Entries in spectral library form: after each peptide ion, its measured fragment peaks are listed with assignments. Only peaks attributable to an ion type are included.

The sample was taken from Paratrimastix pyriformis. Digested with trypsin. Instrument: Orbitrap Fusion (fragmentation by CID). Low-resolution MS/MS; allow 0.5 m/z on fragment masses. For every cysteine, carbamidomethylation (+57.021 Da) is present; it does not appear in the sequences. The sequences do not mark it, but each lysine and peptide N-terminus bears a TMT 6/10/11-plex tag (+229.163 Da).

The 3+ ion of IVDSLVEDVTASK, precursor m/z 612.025
m/z 376.2, intensità 42 y1; m/z 377.2, intensità 8 y1 M+1; m/z 445.2, intensità 7 y2-H2O; m/z 463.3, intensità 62 y2; m/z 534.3, intensità 19 y3; m/z 591.2, intensità 10 b9-H2O++; m/z 600.2, intensità 53 b9++; m/z 635.4, intensità 32 y4
m/z 641.9, intensità 14 b10-H2O++; m/z 650.8, intensità 39 b10++; m/z 677.5, intensità 100 b11-H2O++; m/z 686.3, intensità 18 b11++; m/z 729.8, intensità 62 b12++; m/z 757.5, intensità 7 b5
Posterior probability: 0.99

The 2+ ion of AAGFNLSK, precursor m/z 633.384
m/z 273.2, intensità 20 a1; m/z 301.2, intensità 51 b1; m/z 344.3, intensità 11 a2; m/z 372.2, intensità 36 b2; m/z 376.3, intensità 34 y1; m/z 429.3, intensità 27 b3; m/z 463.3, intensità 50 y2; m/z 548.3, intensità 17 a4
m/z 576.3, intensità 59 b4 or y3; m/z 624.6, intensità 100 precursor-H2O++; m/z 662.4, intensità 4 a5; m/z 690.3, intensità 81 y4 or b5; m/z 775.4, intensità 9 a6; m/z 803.5, intensità 39 b6; m/z 837.5, intensità 21 y5; m/z 890.4, intensità 22 b7
m/z 891.4, intensità 5 b7 M+1; m/z 894.6, intensità 74 y6; m/z 965.7, intensità 82 y7
Posterior probability: 0.99